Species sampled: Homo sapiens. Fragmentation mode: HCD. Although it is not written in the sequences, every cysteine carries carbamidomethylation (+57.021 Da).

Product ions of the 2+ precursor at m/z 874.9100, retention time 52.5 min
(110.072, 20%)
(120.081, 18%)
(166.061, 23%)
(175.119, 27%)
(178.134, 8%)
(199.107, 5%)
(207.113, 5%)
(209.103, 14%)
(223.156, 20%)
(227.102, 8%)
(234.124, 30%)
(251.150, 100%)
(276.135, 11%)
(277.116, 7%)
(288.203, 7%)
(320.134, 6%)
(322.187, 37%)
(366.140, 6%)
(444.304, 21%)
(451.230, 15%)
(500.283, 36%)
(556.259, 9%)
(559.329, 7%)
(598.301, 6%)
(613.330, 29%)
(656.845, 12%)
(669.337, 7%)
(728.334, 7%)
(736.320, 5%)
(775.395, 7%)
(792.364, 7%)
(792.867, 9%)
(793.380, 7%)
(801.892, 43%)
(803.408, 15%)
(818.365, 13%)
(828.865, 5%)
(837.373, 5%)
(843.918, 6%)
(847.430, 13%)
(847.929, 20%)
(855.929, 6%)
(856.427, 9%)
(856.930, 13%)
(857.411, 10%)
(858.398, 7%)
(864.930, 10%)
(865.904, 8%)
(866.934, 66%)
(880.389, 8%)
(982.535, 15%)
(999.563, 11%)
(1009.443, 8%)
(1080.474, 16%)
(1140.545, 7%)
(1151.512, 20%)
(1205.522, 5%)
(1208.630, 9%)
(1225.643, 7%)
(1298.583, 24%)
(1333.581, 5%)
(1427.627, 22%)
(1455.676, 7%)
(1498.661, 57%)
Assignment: LHAEFAAERDWEQF, 90%
Explained intensity: 46%
Organism: Homo sapiens
Order not fixed by the main ion series: R9-D10, W11-E12
Marked peaks: 110.072 H immonium; 120.081 F immonium; 209.103 internal-HA; 223.156 a2+; 251.150 b2+; 276.135 y2-H2O+; 277.116 y2-NH3+; 322.187 b3+; 451.230 b4+; 598.301 b5+; 669.337 b6+; 728.334 b12++; 792.364 b13++; 792.867 b13++ isotope; 818.365 y13++; 865.904 p-H2O++; 880.389 y6+; 1009.443 y7+; 1080.474 y8+; 1140.545 b10+; 1151.512 y9+; 1298.583 y10+; 1427.627 y11+; 1455.676 b12+; 1498.661 y12+